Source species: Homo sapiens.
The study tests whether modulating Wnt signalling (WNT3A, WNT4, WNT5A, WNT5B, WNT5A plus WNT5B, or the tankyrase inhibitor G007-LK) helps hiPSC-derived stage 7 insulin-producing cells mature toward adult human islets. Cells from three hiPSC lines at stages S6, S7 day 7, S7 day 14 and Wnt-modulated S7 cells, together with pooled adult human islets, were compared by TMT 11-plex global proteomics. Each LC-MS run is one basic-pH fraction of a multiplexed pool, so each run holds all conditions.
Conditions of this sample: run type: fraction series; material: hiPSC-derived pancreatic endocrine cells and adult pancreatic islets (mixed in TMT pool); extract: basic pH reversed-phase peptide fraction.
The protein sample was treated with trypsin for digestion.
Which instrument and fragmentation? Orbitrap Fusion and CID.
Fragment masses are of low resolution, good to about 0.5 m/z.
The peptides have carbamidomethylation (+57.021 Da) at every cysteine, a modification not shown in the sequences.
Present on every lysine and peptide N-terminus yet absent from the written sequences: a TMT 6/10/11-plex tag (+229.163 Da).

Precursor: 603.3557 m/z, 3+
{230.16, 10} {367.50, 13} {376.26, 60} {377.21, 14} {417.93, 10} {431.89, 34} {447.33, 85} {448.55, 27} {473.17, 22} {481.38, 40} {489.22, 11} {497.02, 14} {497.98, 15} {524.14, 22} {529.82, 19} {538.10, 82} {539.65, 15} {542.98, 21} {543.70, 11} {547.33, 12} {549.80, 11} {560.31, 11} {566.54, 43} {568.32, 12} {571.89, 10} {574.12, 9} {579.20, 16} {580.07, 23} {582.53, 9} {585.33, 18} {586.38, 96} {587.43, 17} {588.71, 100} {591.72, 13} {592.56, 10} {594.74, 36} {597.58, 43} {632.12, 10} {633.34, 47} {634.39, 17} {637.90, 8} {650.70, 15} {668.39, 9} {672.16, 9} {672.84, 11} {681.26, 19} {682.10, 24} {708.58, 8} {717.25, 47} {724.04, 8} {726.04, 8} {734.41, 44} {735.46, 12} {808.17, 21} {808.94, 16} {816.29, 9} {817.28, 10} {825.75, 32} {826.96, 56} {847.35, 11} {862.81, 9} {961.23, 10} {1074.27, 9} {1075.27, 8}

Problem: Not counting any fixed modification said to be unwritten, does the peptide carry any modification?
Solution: No reportable modification.

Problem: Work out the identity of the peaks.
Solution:
- y1 +K, 376.26
- y2 +A, 447.33
- y3 +W, 633.34
- y4 +T, 734.41
- y5 +L, 847.35
- b5^2, 431.89
- b6^2 +V, 481.38
- b8^2 +LT, 588.71
- b9^2 +W, 681.26
- b10^2 +A, 717.25
- b3-H2O, 586.38
- b7^2 or y7^2, 538.10
- prec-H2O^3, 597.58
- y1+i, 377.21
- b3-H2O+i, 587.43
- y3+i, 634.39
- y4+i, 735.46

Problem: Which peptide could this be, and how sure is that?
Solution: ARFEEVLTWAK, 99%

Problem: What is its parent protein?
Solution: Microtubule-actin cross-linking factor 1, isoforms 6/7 (MACF1, O94854), residues 2984 to 2994.

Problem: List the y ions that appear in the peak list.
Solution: y1, y2, y3, y4 and y5.

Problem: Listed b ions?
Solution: b5, b6, b8, b9 and b10.